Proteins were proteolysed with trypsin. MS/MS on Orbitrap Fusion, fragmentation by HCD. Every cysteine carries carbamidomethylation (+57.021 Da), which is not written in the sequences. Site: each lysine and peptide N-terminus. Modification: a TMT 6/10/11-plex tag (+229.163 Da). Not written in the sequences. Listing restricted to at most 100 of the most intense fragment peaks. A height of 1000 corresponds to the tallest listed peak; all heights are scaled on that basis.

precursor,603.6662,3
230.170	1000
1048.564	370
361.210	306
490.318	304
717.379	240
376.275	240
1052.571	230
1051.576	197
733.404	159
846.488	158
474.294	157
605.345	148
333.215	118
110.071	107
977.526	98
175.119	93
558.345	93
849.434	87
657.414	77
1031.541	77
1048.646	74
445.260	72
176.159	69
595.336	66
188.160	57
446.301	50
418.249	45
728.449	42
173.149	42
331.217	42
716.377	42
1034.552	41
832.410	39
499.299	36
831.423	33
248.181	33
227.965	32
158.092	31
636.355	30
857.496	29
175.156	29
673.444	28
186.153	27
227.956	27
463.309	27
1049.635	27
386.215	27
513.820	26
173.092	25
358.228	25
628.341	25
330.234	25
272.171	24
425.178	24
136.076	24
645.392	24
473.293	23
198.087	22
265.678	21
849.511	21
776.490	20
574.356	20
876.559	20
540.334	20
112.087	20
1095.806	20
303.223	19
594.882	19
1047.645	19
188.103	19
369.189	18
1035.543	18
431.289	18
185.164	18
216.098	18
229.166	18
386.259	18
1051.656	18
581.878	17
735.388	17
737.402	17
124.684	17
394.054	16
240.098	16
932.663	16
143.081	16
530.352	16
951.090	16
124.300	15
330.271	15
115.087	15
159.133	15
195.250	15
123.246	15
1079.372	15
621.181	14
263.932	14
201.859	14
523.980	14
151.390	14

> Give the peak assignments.
immonium H = 110.071, immonium R-NH3 = 112.087, y1-NH3 = 158.092, y1 = 175.119, whole tag = 230.170, y2 = 272.171, a1 = 330.234, b1 = 358.228, y3-NH3 = 369.189, y3 = 386.215, b2 = 445.260, y4 = 499.299, a3 = 530.352, b3-H2O = 540.334, b3 = 558.345, y5 = 636.355, b4 = 657.414, y13-H2O++ = 717.379, b5 = 728.449, y6 = 737.402, b6 = 857.496

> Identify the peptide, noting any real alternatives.
QSIVAETNTHLNPR, secure

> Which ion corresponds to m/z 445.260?
The signal at m/z 445.260 corresponds to b2, namely the first 2 residues (QS), charge 1+.

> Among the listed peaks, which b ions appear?
b1, b2, b3, b4, b5 and b6.